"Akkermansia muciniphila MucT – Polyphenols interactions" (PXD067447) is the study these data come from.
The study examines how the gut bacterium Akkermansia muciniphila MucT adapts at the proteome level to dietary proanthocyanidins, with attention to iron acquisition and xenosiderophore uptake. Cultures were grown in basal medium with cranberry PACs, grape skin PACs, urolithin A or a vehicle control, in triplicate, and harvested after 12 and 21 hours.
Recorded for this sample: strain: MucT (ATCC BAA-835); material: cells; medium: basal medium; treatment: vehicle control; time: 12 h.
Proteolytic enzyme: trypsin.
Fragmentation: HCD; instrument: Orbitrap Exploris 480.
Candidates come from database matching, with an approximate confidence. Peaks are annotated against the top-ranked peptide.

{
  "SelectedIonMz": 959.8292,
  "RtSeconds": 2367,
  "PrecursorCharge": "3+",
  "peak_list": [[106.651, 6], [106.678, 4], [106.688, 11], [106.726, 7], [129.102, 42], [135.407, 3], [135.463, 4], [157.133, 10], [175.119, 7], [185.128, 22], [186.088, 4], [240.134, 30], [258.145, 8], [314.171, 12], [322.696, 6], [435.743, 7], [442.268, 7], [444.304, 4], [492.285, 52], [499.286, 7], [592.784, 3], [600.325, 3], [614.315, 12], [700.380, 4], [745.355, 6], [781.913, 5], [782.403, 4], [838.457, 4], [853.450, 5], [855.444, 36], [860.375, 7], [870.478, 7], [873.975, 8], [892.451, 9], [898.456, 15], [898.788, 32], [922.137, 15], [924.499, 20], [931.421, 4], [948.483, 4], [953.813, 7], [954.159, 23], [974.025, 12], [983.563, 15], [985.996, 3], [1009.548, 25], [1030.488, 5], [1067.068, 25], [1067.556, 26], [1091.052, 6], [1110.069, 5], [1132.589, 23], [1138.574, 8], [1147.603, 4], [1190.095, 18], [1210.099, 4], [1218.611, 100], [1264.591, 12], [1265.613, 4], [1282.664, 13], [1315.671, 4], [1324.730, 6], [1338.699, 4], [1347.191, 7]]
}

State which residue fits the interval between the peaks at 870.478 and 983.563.
The distance between the peaks is 113.085, which fits the residue mass of leucine or isoleucine (L/I), 113.084.

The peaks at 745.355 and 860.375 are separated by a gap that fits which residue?
For a gap of 115.020, the match is aspartate (D), with residue mass 115.027.

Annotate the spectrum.
y1 at 175.119; y3 at 444.304; y5++ at 322.696; y7 at 870.478; y7++ at 435.743; y8 at 983.563; y8++ at 492.285; y10++ at 600.325; y12++ at 700.380; y13++ at 781.913; y14++ at 838.457; y15++ at 873.975; y16++ at 924.499; y17++ at 974.025; y18++ at 1009.548; y19++ at 1067.068; y20++ at 1132.589; y21++ at 1190.095; y22++ at 1218.611; y23++ at 1282.664; y23+++ at 855.444; y24++ at 1347.191; y24+++ at 898.456; y25+++ at 922.137; b2 at 185.128; b3 at 314.171; b4 at 442.268; b5 at 499.286; b6 at 614.315; b7 at 745.355; b8 at 860.375; b9 at 931.421; b10 at 1030.488; b13 at 1315.671; y7-NH3 at 853.450; y22-NH3++ at 1210.099; b12-H2O++ at 592.784; b24-NH3++ at 1265.613; a2 at 157.133; parent-H2O+++ at 953.813; parent-NH3+++ at 954.159; internal EK-H2O at 240.134; internal EK at 258.145; y24+++ isotope at 898.788

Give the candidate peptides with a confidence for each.
LAEKGDMDAVTALYTVTDLPEAELRR [confident, 99%]